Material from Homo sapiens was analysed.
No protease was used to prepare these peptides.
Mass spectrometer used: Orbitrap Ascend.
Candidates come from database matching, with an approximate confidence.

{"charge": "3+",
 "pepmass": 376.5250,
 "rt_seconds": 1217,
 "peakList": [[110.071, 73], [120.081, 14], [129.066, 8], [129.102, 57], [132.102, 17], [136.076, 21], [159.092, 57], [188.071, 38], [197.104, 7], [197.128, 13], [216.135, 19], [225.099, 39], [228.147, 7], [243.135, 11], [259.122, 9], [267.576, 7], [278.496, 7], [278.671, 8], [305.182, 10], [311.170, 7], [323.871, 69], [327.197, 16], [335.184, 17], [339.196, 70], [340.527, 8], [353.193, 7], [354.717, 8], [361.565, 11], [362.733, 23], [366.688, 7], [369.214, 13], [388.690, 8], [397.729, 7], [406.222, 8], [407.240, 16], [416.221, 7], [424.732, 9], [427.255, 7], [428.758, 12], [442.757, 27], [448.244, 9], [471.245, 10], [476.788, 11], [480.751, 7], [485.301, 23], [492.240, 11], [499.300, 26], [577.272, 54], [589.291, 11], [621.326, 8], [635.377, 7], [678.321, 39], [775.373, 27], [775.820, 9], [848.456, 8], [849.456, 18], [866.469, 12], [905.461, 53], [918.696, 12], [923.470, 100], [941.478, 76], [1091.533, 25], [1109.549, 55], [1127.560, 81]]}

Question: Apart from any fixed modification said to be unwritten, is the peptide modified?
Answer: Modifications to report: none.

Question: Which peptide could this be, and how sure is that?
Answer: HSKPTTRDW [0.99]

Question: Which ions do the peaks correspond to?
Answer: 110.071 [H immonium], 159.092 [W immonium], 197.104 [a2], 225.099 [b2], 335.184 [b3-H2O], 353.193 [b3], 577.272 [y4], 678.321 [y5], 775.373 [y6], 905.461 [b8-H2O], 923.470 [b8], 1127.560 [precursor]

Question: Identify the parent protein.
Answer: Disintegrin and metalloproteinase domain-containing protein 19 (ADAM19, Q9H013), residues 178 to 186.